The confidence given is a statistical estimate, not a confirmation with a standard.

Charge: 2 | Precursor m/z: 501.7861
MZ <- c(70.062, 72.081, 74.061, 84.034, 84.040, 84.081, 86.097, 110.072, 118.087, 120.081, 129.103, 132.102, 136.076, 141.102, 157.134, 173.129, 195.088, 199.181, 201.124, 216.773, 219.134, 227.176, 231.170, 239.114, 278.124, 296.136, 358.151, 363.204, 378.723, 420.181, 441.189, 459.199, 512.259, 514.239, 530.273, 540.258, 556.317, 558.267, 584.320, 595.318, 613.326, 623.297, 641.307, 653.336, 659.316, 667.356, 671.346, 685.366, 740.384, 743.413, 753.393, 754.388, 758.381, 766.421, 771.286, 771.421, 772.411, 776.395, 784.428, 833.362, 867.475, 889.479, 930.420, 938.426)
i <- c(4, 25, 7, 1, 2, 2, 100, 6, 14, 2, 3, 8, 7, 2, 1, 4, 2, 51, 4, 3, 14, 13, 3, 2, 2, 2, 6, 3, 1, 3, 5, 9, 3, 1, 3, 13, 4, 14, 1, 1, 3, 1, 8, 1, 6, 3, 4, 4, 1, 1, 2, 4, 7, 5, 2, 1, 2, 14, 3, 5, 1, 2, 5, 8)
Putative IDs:
- LLYGHTVTV - 0.99
Elemental formula: C47H75N11O13; Monoisotopic mass: 1001.5546 Da; Precursor mass error: +3.1 ppm; Bond coverage: 7 of 8; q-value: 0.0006; Organism: Homo sapiens; Measured neutral mass: 1001.558 Da; Order not shown by the fragments: G4-H5
Marked peaks: {"y1 +V": 118.09, "y2 +T": 219.13, "y6": 613.33, "y7 +Y": 776.40, "y8 +L": 889.48, "b2 +LL": 227.18, "b5 +YGH": 584.32, "b6 +T": 685.37, "y2-H2O": 201.12, "y6-H2O": 595.32, "y7-H2O": 758.38, "b6-H2O": 667.36, "b7-H2O": 766.42, "b8-H2O": 867.48, "a2": 199.18, "internal GH": 195.09, "internal HT": 239.11, "internal GHT-H2O": 278.12, "internal GHT": 296.14, "internal YGH": 358.15, "internal YGHT": 459.20, "imm. V": 72.08, "imm. T": 74.06, "imm. L/I": 86.10, "imm. H": 110.07, "imm. Y": 136.08}

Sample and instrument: Organism of origin: Homo sapiens. Conditions of this sample: extract: MHC class I immunoprecipitated peptides. No digest: the peptides were measured without adding a protease. Spectra were acquired on orbitrap.